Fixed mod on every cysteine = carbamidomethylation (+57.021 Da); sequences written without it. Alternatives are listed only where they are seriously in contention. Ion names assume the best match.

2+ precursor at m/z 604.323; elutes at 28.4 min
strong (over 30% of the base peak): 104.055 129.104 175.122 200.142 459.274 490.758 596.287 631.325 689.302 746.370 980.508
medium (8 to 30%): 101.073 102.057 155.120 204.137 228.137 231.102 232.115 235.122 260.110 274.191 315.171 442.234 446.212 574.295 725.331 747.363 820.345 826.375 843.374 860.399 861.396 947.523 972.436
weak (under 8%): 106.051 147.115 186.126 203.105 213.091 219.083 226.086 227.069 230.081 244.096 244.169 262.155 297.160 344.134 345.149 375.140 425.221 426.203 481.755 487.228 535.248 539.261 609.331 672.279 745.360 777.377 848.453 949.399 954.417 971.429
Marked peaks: 101.073: a2 | 102.057: immonium E | 129.104: y1-H2O | 147.115: y1 | 186.126: y2-H2O | 200.142: a3 | 204.137: y2 | 228.137: b3 | 315.171: y3-H2O | 442.234: y7²⁺ | 481.755: y8-H2O²⁺ | 490.758: y8²⁺ | 535.248: int(PHHY) | 609.331: y5 | 777.377: int(PHHYLE) | 980.508: y8
Proposed peptides:
1. AGVPHHYLEGK	secure, 99%
Modified residues: none; Molecular formula: C55H82N16O15; Calculated mass: 1206.6146 Da; Cleavages seen: 5 of 10; Protein match: Ornithine carbamoyltransferase (argF, A0AAW9K323); Location: 38-48; Organism: Carnobacterium maltaromaticum

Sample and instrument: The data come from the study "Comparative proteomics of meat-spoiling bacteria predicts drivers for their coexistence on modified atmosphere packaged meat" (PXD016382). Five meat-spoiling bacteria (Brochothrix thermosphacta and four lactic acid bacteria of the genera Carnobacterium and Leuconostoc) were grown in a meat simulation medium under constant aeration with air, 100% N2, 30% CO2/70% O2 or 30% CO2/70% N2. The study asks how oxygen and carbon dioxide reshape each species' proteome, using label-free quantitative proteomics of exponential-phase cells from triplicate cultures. Conditions of this sample: material: bacterial cells; medium: meat simulation medium; time: exponential growth phase. Protease used: trypsin. Instrument: Q Exactive HF-X; fragmentation: HCD.